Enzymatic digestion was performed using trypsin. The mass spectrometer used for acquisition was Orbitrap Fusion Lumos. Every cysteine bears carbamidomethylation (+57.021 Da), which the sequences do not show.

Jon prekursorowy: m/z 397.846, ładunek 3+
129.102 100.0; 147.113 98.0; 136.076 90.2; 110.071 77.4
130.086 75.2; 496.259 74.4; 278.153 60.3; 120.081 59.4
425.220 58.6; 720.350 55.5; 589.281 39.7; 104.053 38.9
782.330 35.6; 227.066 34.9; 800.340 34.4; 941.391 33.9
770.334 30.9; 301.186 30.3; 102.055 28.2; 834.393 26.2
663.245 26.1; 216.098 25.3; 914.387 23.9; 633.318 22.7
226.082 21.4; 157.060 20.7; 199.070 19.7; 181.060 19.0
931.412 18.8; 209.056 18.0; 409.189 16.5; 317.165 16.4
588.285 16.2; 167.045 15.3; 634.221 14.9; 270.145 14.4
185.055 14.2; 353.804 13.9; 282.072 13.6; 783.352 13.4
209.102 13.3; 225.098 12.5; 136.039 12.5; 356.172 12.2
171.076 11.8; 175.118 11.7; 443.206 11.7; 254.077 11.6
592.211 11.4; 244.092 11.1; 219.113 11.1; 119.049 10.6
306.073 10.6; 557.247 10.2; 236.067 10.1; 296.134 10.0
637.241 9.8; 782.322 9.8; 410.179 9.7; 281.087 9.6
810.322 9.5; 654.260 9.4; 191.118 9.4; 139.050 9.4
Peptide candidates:
  NENNSHAFMK (prob. 99%)
Modified residues: none
Molecular formula: C49H74N16O17S
Monoisotopic mass: 1190.5139 Da
Matched intensity: 59%
Order taken from the database: N1-E2
Peak identities: 147.11: y(1), 278.15: y(2), 425.22: y(3), 496.26: y(4), 633.32: y(5), 317.17: y(5)^2+, 720.35: y(6), 834.39: y(7), 244.09: b(2), 129.10: y(1)-H2O, 130.09: y(1)-NH3, 409.19: y(7)-NH3^2+, 931.41: y(8)-NH3, 226.08: b(2)-H2O, 227.07: b(2)-NH3, 216.10: a(2), 191.12: internal AF-CO, 209.10: internal HA, 219.11: internal AF, 225.10: internal SH, 296.13: internal SHA, 356.17: internal HAF, 410.18: internal NSHA, 443.21: internal SHAF, 102.06: immonium E, 104.05: immonium M, 110.07: immonium H, 120.08: immonium F